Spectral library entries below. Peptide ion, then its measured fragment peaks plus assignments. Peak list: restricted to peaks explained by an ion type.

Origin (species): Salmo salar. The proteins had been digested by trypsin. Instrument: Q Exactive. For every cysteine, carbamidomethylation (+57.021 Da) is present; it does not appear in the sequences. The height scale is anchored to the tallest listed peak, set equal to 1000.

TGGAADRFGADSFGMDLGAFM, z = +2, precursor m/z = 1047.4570
```
- 150.058, 151 (y1)
- 216.097, 307 (b3)
- 242.149, 170 (int(LGA))
- 286.139, 226 (int(DLG))
- 297.126, 883 (y2)
- 304.096, 174 (int(GMD))
- 357.177, 172 (int(DLGA))
- 389.219, 47 (int(LGAF))
- 417.179, 54 (int(GMDL))
- 451.163, 172 (int(FGMD))
- 473.201, 52 (b6)
- 545.235, 51 (b12-NH3²⁺)
- 618.275, 156 (b13-H2O²⁺)
- 629.298, 185 (b7)
- 646.783, 232 (b14-H2O²⁺)
- 655.790, 212 (b14²⁺)
- 776.364, 151 (b8)
- 778.823, 190 (b16²⁺)
- 779.326, 216 (b16²⁺ isotope)
- 833.384, 175 (b9)
- 854.872, 162 (b18-H2O²⁺)
- 876.424, 70 (a10)
- 904.422, 311 (b10)
- 1019.449, 1000 (b11)
- 1088.469, 190 (b12-H2O)
- 1106.480, 358 (b12)
- 1225.554, 239 (a13)
- 1235.535, 103 (b13-H2O)
- 1253.562, 366 (b13)
- 1282.584, 60 (a14)
- 1310.564, 407 (b14)
- 1413.615, 252 (a15)
- 1441.608, 277 (b15)
- 1556.647, 695 (b16)
- 1669.714, 142 (b17)
- 1726.772, 61 (b18)
- 1769.781, 197 (a19)
- 1797.786, 135 (b19)
```
Match probability: 99%

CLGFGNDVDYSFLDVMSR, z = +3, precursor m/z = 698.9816
```
- 175.119, 444 (y1)
- 235.107, 180 (int(SF))
- 245.125, 187 (y2-NH3)
- 246.126, 365 (a2)
- 251.103, 283 (int(YS))
- 262.150, 186 (y2)
- 279.097, 63 (int(DY))
- 331.142, 302 (b3)
- 376.160, 87 (int(GFGN))
- 393.189, 266 (y3)
- 450.218, 144 (a4)
- 478.211, 167 (b4)
- 492.259, 896 (y4)
- 607.287, 1000 (y5)
- 720.369, 813 (y6)
- 747.279, 142 (b7-NH3)
- 764.307, 451 (b7)
- 867.437, 473 (y7)
- 954.471, 536 (y8)
- 978.395, 227 (b9)
- 1117.534, 220 (y9)
- 1232.558, 313 (y10)
```
Match probability: 99%